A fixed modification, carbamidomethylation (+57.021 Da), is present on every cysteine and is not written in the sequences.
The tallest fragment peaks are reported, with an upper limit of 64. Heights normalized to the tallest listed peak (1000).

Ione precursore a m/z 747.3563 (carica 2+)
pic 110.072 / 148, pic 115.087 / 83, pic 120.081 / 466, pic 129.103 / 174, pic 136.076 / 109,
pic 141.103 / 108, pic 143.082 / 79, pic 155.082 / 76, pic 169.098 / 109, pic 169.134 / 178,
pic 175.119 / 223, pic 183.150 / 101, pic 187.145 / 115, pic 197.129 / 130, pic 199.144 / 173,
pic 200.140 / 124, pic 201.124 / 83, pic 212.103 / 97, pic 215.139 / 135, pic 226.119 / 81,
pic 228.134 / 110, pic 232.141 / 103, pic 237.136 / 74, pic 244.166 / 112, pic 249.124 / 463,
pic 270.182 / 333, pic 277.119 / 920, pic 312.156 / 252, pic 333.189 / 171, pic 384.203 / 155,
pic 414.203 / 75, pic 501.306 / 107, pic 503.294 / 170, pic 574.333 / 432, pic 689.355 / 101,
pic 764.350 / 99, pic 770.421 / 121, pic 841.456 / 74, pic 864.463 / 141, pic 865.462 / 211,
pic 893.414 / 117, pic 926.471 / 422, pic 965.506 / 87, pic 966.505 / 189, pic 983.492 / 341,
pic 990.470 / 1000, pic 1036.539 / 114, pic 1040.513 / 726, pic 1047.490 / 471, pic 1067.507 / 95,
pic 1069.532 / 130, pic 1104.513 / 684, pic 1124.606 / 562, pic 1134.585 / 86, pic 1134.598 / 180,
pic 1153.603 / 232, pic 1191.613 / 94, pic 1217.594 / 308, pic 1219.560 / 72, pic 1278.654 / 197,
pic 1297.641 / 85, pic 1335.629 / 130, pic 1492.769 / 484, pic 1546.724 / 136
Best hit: FEIGGPM[Oxidation]GDAGLTGR
ID confidence: 99%
Calculated monoisotopic mass: 1492.6980 Da; Backbone bonds with an ion: 11 of 14; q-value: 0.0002; Protein match: S-adenosylmethionine synthase (metK, A0ABY3ZBU8); Precursor neutral mass: 1492.698 Da
Annotation: y10 990.470; b2 277.119; y12-CH4SO 1040.513; y12 1104.513; y11 1047.490; imm F 120.081; a2 249.124; y6 574.333; y10-CH4SO 926.471; y11-CH4SO 983.492; y13 1217.594; y13-CH4SO 1153.603; y1 175.119; y3 333.189; y5 503.294; int. LT 215.139; int. LT-H2O 197.129; y9 893.414; int. LT-CO 187.145; int. IGG 228.134; y2 232.141; y7 689.355; int. GGP 212.103; int. GP 155.082

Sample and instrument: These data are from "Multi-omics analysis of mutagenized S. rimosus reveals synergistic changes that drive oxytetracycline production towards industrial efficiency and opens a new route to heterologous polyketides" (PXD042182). The sample originates from Streptomyces rimosus subsp. rimosus. Experimental condition: material: cells. The digesting enzyme was trypsin. Acquired on Q Exactive HF. Fragment m/z values are singly charged equivalents where a charge could be assigned, and as recorded otherwise.